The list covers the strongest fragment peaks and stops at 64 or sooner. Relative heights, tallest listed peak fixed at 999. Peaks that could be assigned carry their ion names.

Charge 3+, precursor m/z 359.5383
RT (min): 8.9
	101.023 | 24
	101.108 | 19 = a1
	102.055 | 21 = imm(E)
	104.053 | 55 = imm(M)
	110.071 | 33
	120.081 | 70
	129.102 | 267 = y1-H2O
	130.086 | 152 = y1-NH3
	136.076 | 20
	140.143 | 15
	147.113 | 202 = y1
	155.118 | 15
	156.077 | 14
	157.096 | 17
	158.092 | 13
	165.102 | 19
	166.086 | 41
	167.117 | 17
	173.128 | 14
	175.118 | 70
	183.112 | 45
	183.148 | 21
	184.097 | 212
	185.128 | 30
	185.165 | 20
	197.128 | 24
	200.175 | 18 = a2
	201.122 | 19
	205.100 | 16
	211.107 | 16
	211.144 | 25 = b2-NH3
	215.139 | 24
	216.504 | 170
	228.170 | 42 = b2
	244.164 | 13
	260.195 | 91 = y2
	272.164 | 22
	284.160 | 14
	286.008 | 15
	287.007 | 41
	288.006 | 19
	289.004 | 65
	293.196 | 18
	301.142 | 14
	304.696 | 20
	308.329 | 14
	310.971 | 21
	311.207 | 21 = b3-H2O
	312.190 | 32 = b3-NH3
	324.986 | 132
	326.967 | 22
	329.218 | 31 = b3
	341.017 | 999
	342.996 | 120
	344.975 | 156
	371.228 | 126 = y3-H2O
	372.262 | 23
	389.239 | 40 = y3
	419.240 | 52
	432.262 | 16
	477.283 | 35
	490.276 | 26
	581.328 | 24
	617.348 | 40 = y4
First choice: KVTMK[Succinyl]ELK [99%]
Modifications: succinylation on K5; Molecular formula: C47H85N11O15S; Calculated mass: 1075.5947 Da; Error: -1.5 ppm; Intensity explained: 29%; Backbone bonds with an ion: 6 of 7; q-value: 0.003; Protein match: Branched-chain-amino-acid aminotransferase, mitochondrial (Bcat2, O35855); Position in protein: 318-325; Species: Mus musculus

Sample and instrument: Species sampled: Mus musculus. The sample: strain: C57BL/6; material: brain tissue; treatment: sham (saline injection); time: 3 days after surgery; extract: succinyllysine-enriched peptides. Digestion enzyme: trypsin. MS2 spectra: HCD, acquired on Q Exactive HF.